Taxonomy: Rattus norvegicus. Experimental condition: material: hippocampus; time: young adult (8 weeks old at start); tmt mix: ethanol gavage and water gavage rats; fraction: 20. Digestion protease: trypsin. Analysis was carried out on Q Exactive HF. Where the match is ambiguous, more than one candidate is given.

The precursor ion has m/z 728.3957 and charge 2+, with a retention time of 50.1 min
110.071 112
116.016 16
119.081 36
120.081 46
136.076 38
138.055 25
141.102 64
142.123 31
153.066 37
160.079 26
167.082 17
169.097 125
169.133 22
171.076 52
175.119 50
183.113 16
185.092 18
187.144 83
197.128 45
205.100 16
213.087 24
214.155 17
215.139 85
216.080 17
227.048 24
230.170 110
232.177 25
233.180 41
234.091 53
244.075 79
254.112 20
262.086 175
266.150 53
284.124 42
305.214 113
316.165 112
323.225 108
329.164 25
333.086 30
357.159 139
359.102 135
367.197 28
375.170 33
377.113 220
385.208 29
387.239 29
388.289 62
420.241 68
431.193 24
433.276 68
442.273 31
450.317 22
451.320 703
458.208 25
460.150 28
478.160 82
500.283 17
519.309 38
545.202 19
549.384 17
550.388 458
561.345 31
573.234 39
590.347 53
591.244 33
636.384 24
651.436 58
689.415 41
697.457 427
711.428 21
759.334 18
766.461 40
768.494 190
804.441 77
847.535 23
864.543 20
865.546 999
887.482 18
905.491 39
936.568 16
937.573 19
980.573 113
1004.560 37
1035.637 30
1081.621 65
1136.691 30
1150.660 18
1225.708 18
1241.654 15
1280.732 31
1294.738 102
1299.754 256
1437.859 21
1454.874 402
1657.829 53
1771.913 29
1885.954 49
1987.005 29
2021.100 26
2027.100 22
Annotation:
120.081	immonium F
141.102	internal PA-28
169.097	internal PA
185.092	internal DP-28
187.144	a2
197.128	b2-18
213.087	internal DP
215.139	b2
234.091	internal TC[Carbamidomethyl]-28
244.075	internal TC[Carbamidomethyl]-18
262.086	internal TC[Carbamidomethyl]
284.124	internal DPA
305.214	whole tag
316.165	internal PAF
357.159	b3-18
359.102	internal C[Carbamidomethyl]TD-18
375.170	b3
377.113	internal C[Carbamidomethyl]TD
431.193	internal DPAF
433.276	y5(2+)
451.320	y1
458.208	b4-18
478.160	internal TC[Carbamidomethyl]TD
550.388	y2
573.234	b5-18
591.244	b5
697.457	y3
759.334	b7
768.494	y4
865.546	y5
980.573	y6
1081.621	y7
1241.654	y8
Leading candidate: LTC[Carbamidomethyl]TDPAFVK[TMTpro] [very strong]
Elemental formula: C59[13C]7H107N13[15N]2O19S | Monoisotopic mass: 1454.7764 Da | Precursor mass error: +0.3 ppm | Share of listed intensity explained: 62% | Backbone bonds with an ion: 8 of 9 | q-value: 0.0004 | Stretches of unproven order: L1-T2